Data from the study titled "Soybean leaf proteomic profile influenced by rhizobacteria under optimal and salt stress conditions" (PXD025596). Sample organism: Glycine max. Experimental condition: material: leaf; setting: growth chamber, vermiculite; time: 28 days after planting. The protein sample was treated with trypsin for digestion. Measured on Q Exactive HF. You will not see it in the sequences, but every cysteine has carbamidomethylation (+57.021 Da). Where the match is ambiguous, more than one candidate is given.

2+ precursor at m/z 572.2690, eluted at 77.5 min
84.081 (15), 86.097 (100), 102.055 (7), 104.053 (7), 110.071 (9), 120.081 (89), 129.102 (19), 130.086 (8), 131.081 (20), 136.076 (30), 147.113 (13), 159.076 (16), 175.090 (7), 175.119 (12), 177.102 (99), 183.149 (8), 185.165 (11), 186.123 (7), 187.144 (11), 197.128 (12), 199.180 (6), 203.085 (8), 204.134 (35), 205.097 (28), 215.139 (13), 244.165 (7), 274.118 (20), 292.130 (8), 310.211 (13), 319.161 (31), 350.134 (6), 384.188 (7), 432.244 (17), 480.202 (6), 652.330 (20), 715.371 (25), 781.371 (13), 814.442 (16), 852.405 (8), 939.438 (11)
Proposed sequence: GFSAEGYIDGK [confident, 99%]
Modifications: none; Elemental formula: C51H74N12O18; Calculated mass: 1142.5244 Da; Backbone bonds with an ion: 8 of 10; Precursor neutral mass: 1142.523 Da; Residues the ladder does not order: G1-F2, G6-Y7
Peaks accounted for: {"y1": 147.11, "y2": 204.13, "y3": 319.16, "y4": 432.24, "y6": 652.33, "y7": 781.37, "y8": 852.41, "y9": 939.44, "b2": 205.10, "b3": 292.13, "y1-H2O": 129.10, "y1-NH3": 130.09, "y2-H2O": 186.12, "b3-H2O": 274.12, "a2": 177.10, "int(SA-CO)": 131.08, "int(SA)": 159.08, "int(EGY)": 350.13, "immonium K-NH3": 84.08, "immonium L/I": 86.10, "immonium E": 102.06, "immonium F": 120.08, "immonium Y": 136.08}